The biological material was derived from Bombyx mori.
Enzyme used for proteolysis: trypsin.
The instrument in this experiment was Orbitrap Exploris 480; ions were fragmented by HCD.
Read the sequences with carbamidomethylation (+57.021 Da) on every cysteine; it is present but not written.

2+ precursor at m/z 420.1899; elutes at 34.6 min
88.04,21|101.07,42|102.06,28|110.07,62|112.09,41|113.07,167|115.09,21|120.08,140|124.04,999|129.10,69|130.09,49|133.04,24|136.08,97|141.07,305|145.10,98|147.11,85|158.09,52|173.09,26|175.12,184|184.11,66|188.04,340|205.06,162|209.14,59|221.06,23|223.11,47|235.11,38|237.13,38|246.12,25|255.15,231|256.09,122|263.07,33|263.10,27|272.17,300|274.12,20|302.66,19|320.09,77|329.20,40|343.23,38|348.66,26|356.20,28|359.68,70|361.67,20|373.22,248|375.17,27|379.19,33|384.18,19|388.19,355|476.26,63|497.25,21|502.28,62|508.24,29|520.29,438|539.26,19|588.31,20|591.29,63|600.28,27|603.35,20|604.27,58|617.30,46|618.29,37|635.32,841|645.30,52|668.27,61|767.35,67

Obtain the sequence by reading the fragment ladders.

The precursor ion (m/z 420.1899, charge 2+) has a neutral mass of 838.365 Da.

y ions in order from the C-terminus, measured from water plus a proton (19.018):
y1 175.12: +156.10 = R
y2 272.17: +97.05 = P
y3 373.22: +101.05 = T
y4 520.29: +147.07 = F
y5 635.32: +115.03 = D
From the final y ion to the whole peptide (MH+): 204.05 = a gap that may be G + M(+15.99) (this step gives no order)

b series read N-terminus first; origin at a proton (1.007):
b2 205.06: +204.05 = a gap that may be G + M(+15.99) (this step gives no order)
b3 320.09: +115.03 = D

So far the sequence reads <gap 204.05>DFTPR, with masses in place of the unread parts.

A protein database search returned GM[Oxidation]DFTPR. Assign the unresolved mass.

204.05 = GM[Oxidation] (calculated 204.057)
Peptide mass: 838.364 Da (calculated).

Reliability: 0.99
Marked peaks: 635.32: y5, 520.29: y4, 388.19: parent-CH4SO++, 141.07: b2-CH4SO, 272.17: y2, 373.22: y3, 255.15: y2-NH3, 175.12: y1, 205.06: b2, 120.08: immonium F, 256.09: b3-CH4SO, 320.09: b3, 502.28: y4-H2O, 158.09: y1-NH3, 617.30: y5-H2O, 112.09: immonium R-NH3, 235.11: DF-CO internal, 618.29: y5-NH3, 263.07: M[Oxidation]D internal, 356.20: y3-NH3, 263.10: DF internal, 88.04: immonium D